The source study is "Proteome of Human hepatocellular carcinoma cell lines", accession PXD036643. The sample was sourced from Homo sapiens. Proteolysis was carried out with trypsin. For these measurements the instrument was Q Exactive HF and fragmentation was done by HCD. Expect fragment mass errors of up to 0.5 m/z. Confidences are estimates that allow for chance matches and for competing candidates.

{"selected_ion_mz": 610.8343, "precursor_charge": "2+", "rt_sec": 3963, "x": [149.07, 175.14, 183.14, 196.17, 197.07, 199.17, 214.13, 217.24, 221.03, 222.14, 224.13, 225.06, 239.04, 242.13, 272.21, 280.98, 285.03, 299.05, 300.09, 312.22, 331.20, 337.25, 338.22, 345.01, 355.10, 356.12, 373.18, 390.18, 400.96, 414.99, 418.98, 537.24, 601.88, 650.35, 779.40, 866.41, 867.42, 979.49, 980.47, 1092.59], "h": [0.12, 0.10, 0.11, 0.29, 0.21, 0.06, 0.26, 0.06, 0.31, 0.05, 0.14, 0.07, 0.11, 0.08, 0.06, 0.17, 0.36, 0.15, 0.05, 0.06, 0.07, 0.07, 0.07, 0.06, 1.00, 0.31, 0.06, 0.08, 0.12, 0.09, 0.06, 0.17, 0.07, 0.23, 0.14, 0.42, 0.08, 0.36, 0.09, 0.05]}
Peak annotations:
y1	175.14
y3	390.18
y4	537.24
y5	650.35
y6	779.40
y7	866.41
y8	979.49
y9	1092.59
b2	242.13
b3	355.10
y2-NH3	272.21
y3-NH3	373.18
b2-H2O	224.13
b3-H2O	337.25
b3-NH3	338.22
a2	214.13
precursor-H2O++	601.88
b3 M+1	356.12
y7 M+1	867.42
y8 M+1	980.47
First choice: QLLSELFTNR
Reliability: 70%
Runners-up: QLISELFTNR (30%)